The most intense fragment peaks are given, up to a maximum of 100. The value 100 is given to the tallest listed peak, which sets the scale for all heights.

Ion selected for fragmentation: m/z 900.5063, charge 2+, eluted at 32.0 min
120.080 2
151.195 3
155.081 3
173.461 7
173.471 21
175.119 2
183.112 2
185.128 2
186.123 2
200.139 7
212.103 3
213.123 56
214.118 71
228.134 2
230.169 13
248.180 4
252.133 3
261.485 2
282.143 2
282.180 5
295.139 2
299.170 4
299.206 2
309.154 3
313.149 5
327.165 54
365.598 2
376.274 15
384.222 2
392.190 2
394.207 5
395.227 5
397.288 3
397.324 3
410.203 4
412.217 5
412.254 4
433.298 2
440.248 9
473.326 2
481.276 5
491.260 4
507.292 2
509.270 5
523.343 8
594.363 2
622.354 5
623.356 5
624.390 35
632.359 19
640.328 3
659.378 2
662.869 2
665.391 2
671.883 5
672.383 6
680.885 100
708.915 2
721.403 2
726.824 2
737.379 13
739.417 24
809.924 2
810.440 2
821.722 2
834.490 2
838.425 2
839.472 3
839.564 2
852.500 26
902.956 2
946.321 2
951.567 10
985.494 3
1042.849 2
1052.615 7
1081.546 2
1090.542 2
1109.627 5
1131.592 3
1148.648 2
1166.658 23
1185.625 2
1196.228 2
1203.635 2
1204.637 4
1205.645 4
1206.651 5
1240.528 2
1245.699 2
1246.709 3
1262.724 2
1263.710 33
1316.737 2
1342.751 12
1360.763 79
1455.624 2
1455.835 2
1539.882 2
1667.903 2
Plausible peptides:
  [Acetyl]-AVNIPPGGTVIDTFK[TMT6plex] (high)
Mods: acetylation on the N-terminus and a TMT 6/10/11-plex tag on K15; Monoisotopic mass: 1799.0032 Da; Precursor error: -2.9 ppm; Intensity explained: 79%; Bonds covered: 13 of 14; From protein: Putative glycolipid transporter protein (CTHT_0030870, G0S465); Protein positions: 2-16; Species: Chaetomium thermophilum; Observed mass: 1798.998 Da
Explained peaks: 120.080 [imm F], 155.081 [internal PG], 185.128 [a2], 186.123 [internal VN-CO], 200.139 [internal NI-CO], 212.103 [internal PGG], 213.123 [b2], 214.118 [internal VN], 228.134 [internal NI], 230.169 [intact tag], 252.133 [internal PPG], 299.170 [a3], 309.154 [b3-H2O], 313.149 [internal PGGT], 327.165 [b3], 376.274 [y1], 410.203 [internal PPGGT], 412.217 [internal PGGTV], 412.254 [a4], 440.248 [b4], 509.270 [internal PPGGTV], 523.343 [y2], 623.356 [y10-H2O^2], 624.390 [y3], 632.359 [y10^2], 671.883 [y11-H2O^2], 672.383 [y11-H2O^2 isotope], 680.885 [y11^2], 721.403 [y4-H2O], 739.417 [y4], 834.490 [y5-H2O], 852.500 [y5], 951.567 [y6], 1052.615 [y7], 1109.627 [y8], 1148.648 [y9-H2O], 1166.658 [y9], 1245.699 [y10-H2O], 1246.709 [y10-H2O isotope], 1263.710 [y10], 1342.751 [y11-H2O], 1360.763 [y11], 1455.835 [y12-H2O]

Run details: Derived from Thermochaetoides thermophila. Experimental condition: strain: CGMCC 3.17990; material: mycelium; medium: CCM medium; time: 3 days growth; temperature: 30, 50 and 55 °C mixed in one TMT set; fraction: 5. The digesting enzyme was trypsin. Run on Q Exactive Plus, fragmented with HCD.